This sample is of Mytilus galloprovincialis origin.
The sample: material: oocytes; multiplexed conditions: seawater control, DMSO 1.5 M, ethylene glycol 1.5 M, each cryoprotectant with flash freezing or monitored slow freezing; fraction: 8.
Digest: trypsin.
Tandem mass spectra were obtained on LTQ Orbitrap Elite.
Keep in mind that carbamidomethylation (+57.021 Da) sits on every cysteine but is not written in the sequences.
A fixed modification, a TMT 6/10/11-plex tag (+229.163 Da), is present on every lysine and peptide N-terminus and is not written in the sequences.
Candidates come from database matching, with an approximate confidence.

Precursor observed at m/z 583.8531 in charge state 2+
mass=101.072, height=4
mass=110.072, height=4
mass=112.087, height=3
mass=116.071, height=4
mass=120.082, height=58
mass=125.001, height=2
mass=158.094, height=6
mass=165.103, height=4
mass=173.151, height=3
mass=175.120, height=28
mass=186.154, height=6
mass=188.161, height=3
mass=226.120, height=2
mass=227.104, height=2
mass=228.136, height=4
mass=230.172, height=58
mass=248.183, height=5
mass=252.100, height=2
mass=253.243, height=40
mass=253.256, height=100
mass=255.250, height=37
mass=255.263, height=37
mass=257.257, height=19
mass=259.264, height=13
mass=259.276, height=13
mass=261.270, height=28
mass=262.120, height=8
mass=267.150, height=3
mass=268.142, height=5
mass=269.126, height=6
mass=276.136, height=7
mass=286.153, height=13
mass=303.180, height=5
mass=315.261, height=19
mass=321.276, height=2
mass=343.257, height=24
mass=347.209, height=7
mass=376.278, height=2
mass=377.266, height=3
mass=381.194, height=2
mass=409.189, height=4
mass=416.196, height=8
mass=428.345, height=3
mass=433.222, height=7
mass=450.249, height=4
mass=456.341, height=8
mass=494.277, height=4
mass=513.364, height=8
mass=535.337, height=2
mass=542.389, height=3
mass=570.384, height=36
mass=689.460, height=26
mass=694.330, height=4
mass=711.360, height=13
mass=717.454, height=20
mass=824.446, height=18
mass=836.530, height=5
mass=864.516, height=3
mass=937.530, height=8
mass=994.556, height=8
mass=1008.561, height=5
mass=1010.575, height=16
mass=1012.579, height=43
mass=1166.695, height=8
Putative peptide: LIGGFFQR (99%)
PTMs: only the fixed ones
Explained intensity: 47%
Bonds covered: 7 of 7
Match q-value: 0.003
From protein: Elongation factor 1-gamma (MGAL_10B038562, A0A8B6FH66)
Taxon: Mytilus galloprovincialis
Neutral mass: 1165.692 Da
Termini: one end was not made by the enzyme
Peaks accounted for: 230.172 [cleaved tag]; 120.082 [imm F]; 570.384 [b4]; 175.120 [y1]; 689.460 [a5]; 343.257 [b1]; 717.454 [b5]; 315.261 [a1]; 824.446 [y7]; 286.153 [y2-NH3]; 711.360 [y6]; 1166.695 [prec]; 456.341 [b2]; 513.364 [b3]; 262.120 [internal GGF]; 433.222 [y3-NH3]; 158.094 [y1-NH3]; 836.530 [a6]; 303.180 [y2]; 228.136 [internal IGG]; 450.249 [y3]; 101.072 [imm Q]; 409.189 [internal GGFF]; 694.330 [y6-NH3]; 864.516 [b6]; 112.087 [imm R-NH3]; 542.389 [a4]; 428.345 [a2]